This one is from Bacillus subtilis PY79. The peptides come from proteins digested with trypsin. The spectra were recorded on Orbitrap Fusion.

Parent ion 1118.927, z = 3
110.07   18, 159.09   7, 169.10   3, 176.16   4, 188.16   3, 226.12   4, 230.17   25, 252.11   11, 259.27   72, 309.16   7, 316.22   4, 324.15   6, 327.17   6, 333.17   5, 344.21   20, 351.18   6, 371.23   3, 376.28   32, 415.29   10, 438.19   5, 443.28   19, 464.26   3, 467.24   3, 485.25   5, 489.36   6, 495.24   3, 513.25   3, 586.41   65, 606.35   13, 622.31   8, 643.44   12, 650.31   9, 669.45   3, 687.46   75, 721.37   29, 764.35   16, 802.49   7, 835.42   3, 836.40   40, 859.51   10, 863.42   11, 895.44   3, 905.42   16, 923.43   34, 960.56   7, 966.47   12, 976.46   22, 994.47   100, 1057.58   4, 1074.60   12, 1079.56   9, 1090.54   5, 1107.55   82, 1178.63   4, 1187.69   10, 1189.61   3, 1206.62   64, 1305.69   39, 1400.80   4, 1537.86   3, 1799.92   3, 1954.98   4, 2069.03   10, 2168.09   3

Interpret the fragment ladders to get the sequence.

Precursor: m/z 1118.927; charge: 3+; neutral mass: 3353.759 Da.

y ions in order from the C-terminus, measured from water plus a proton (19.018):
y1 376.28: +357.26 = K(+229.16)
y2 489.36: +113.08 = L/I
y3 586.41: +97.05 = P
y4 687.46: +101.05 = T
y5 802.49: +115.03 = possibly D
y6 859.51: +57.02 = G
y7 960.56: +101.05 = T
y8 1074.60: +114.04 = N
y9 1187.69: +113.09 = L/I
y11 1400.80: +213.11 = tentatively G + R, or N + V, order unknown
y12 1537.86: +137.06 = H
Last y ion to whole peptide (MH+): 1816.91 = an unresolved gap

b series, read from the N-terminus, starting from a proton (1.007):
b1 344.21: +343.20 = N with the terminal +229.16
b2 443.28: +99.07 = V
b3 606.35: +163.07 = Y
b4 721.37: +115.02 = D
b5 836.40: +115.03 = D
b6 923.43: +87.03 = S
b7 994.47: +71.04 = A
b8 1107.55: +113.08 = L/I
b9 1206.62: +99.07 = V
b10 1305.69: +99.07 = V
b 1954.98: +649.29 = an unresolved gap
b 2069.03: +114.05 = N
b 2168.09: +99.06 = V

From b 1305.69, y 1537.86 and the neutral mass: 512.22 = an unresolved gap

The steps fix [TMT6plex]-NVYDDSALVV(512.22 Da)HNVLNTG(115.03 Da)TPLK[TMT6plex], where a mass stands for residues that they leave open. Leu and Ile weigh the same, so both are written L.

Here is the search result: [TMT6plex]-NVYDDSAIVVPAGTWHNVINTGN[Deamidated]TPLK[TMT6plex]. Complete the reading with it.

512.22 Da is PAGTW, whose residues add up to 512.238.
115.03 Da is N[Deamidated], whose residues add up to 115.027.
Calculated mass 3353.766 Da; observed 3353.759 Da.

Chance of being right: 99%
Fragment ions: 376.28 y1 +K[TMT6plex]; 489.36 y2 +L; 586.41 y3 +P; 687.46 y4 +T; 802.49 y5 +N[Deamidated]; 859.51 y6 +G; 960.56 y7 +T; 1074.60 y8 +N; 1187.69 y9 +I; 1400.80 y11 +NV; 1537.86 y12 +H; 344.21 b1 +[TMT6plex]-N; 443.28 b2 +V; 606.35 b3 +Y; 721.37 b4 +D; 836.40 b5 +D; 923.43 b6 +S; 994.47 b7 +A; 1107.55 b8 +I; 1206.62 b9 +V; 1305.69 b10 +V; 1954.98 b16; 2069.03 b17 +N; 2168.09 b18 +V; 669.45 y4-H2O; 1057.58 y8-NH3; 905.42 b6-H2O; 976.46 b7-H2O; 1189.61 b9-NH3; 1799.92 b15-H2O; 316.22 a1; 415.29 a2; 895.44 a6; 966.47 a7; 1079.56 a8; 1178.63 a9; 169.10 internal PA; 226.12 internal PAG; 252.11 internal HN; 324.15 internal WH; 327.17 internal PAGT; 351.18 internal HNV; 371.23 internal SAIV; 438.19 internal WHN; 464.26 internal HNVI; 513.25 internal PAGTW; 650.31 internal PAGTWH; 110.07 imm. H; 159.09 imm. W; 230.17 intact tag